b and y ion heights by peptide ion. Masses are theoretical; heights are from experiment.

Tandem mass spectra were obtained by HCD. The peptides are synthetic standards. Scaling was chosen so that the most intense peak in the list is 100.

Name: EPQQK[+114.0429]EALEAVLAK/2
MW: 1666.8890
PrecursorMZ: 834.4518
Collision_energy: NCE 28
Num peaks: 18
147.113 23 y1
218.150 58 y2
331.234 72 y3
430.302 20 y4
483.220 6 b4
501.340 37 y5
630.382 34 y6
657.375 20 y11++
721.404 15 y12++
743.466 27 y7
769.930 54 y13++
814.503 63 y8
943.546 100 y9
1038.521 8 b8
1185.684 60 y10
1313.742 18 y11
1337.670 7 b11
1441.801 13 y12

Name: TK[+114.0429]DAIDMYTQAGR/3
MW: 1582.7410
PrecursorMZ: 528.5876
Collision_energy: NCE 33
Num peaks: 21
175.119 26 y1
216.122 2 y4++
230.114 6 b3++
232.140 9 y2
266.646 4 y5++
303.178 28 y3
344.193 10 b2
348.177 2 y6++
379.688 3 b6++
431.236 43 y4
459.220 7 b3
530.257 13 b4
532.284 100 y5
577.263 2 b9++
643.341 14 b5
695.347 47 y6
758.368 39 b6
826.388 9 y7
889.408 22 b7
941.415 7 y8
1052.472 2 b8

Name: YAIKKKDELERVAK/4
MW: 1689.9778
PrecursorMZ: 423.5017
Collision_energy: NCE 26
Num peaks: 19
147.113 3 y1
235.108 11 b2
237.163 1 y4++
358.227 3 y6++
363.208 3 y9+++
366.742 4 b6++
405.907 3 y10+++
422.748 7 y7++
424.255 17 b7++
448.605 15 y11+++
458.930 1 b11+++
480.261 9 y8++
486.300 71 y12+++
509.979 100 y13+++
515.631 7 b13+++
544.309 6 y9++
602.362 1 y5
608.356 13 y10++
672.404 10 y11++

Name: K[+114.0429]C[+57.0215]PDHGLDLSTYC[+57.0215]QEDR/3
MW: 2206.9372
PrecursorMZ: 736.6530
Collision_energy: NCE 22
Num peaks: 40
175.119 6 y1
290.146 7 y2
354.142 8 y5++
376.661 6 b5++
403.176 31 b2
405.172 13 b6++
419.188 11 y3
435.674 22 y6++
461.714 25 b7++
486.198 14 y7++
519.227 70 b8++
529.714 17 y8++
547.247 25 y4
575.769 100 b9++
586.256 8 y9++
619.285 83 b10++
669.809 39 b11++
707.278 82 y5
728.822 5 y12++
751.341 40 b12++
752.314 10 b5
797.352 7 y13++
831.356 18 b13++
870.341 78 y6
895.385 15 b14++
903.392 87 y15++
922.420 4 b7
959.907 7 b15++
971.389 70 y7
983.407 8 y16++
1017.420 8 b16++
1037.447 13 b8
1058.421 85 y8
1150.531 22 b9
1171.505 21 y9
1237.563 9 b10
1286.532 20 y10
1338.611 5 b11
1456.637 4 y12
1501.674 5 b12

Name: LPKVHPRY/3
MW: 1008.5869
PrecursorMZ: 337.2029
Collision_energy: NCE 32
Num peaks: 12
182.081 2 y1
211.144 2 b2
218.121 7 y3++
286.651 19 y4++
336.185 4 y5++
338.182 11 y2
400.232 18 y6++
435.235 93 y3
448.759 17 y7++
572.294 81 y4
671.362 100 y5
799.457 38 y6

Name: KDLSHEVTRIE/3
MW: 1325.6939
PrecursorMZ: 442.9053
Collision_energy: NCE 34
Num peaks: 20
148.060 22 y1
244.129 7 b2
261.145 7 y2
291.156 20 b5++
355.677 20 b6++
405.211 2 b7++
417.246 14 y3
442.235 75 y7++
444.245 7 b4
485.751 49 y8++
518.293 79 y4
533.786 5 b9++
542.293 20 y9++
581.304 16 b5
599.807 91 y10++
617.362 100 y5
710.347 4 b6
746.404 77 y6
883.463 10 y7
970.495 10 y8

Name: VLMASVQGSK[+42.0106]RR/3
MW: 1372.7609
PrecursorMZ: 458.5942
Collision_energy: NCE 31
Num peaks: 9
175.119 3 y1
213.160 9 b2
387.222 2 y6++
436.757 2 y7++
480.273 10 y8++
515.791 32 y9++
581.311 100 y10++
637.854 25 y11++
773.438 2 y6

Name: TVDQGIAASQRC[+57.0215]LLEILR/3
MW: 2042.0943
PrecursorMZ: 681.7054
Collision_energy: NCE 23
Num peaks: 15
201.123 23 b2
316.150 5 b3
444.209 4 b4
501.230 2 b5
600.848 1 y9++
614.314 2 b6
643.414 1 y5
644.364 6 y10++
679.882 9 y11++
715.401 25 y12++
771.943 6 y13++
800.454 28 y14++
864.483 14 y15++
921.996 100 y16++
971.531 1 y17++

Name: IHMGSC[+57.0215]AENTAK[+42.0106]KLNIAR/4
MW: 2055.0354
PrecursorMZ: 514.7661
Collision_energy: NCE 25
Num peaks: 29
175.119 3 y1
246.156 4 y2
251.150 10 b2
319.206 1 y8+++
343.641 9 b6++
352.889 7 y9+++
357.735 4 y6++
359.240 4 y3
379.160 14 b7++
382.191 4 b3
390.903 1 y10+++
439.212 1 b4
442.787 23 y7++
443.681 11 b8++
473.283 7 y4
478.306 57 y8++
500.702 3 b9++
526.244 8 b5
528.830 45 y9++
551.226 10 b10++
585.851 100 y10++
650.373 40 y11++
685.891 15 y12++
686.275 22 b6
757.312 28 b7
837.933 1 y15++
884.568 2 y7
886.355 13 b8
1000.398 4 b9

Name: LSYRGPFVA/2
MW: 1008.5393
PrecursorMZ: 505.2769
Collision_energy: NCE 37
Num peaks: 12
189.123 16 y2
201.123 6 b2
323.687 11 y6++
337.685 2 b6++
520.288 13 b4
577.309 9 b5
646.367 5 y6
674.362 3 b6
809.430 21 y7
821.430 100 b7
896.462 33 y8
920.499 5 b8

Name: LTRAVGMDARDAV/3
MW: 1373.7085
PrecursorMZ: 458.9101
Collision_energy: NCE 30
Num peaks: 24
118.086 17 y1
186.124 2 b3++
189.123 3 y2
215.139 6 b2
221.642 3 b4++
271.176 3 b5++
371.240 5 b3
389.182 1 y7++
422.721 2 b8++
442.277 12 b4
460.251 8 y4
531.289 53 y5
536.290 3 b10++
541.346 17 b5
580.796 15 y11++
593.803 50 b11++
598.367 67 b6
629.322 30 b12++
631.320 73 y12++
646.315 100 y6
729.408 7 b7
777.356 8 y7
834.377 22 y8
844.435 6 b8

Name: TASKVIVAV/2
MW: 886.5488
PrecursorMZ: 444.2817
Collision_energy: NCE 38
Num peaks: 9
118.086 100 y1
173.092 38 b2
189.123 64 y2
260.124 7 b3
388.219 20 b4
487.287 55 b5
600.372 34 b6
699.440 7 b7
715.471 2 y7

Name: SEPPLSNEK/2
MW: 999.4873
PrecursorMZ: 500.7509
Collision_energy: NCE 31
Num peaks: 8
147.113 2 y1
217.082 11 b2
344.187 15 y6++
392.714 100 y7++
477.230 3 y4
590.314 4 y5
687.367 28 y6
784.420 32 y7

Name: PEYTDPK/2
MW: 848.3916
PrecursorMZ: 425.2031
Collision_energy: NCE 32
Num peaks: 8
147.113 24 y1
227.103 46 b2
244.166 100 y2
390.166 14 b3
491.214 4 b4
606.241 16 b5
623.304 6 y5
752.346 5 y6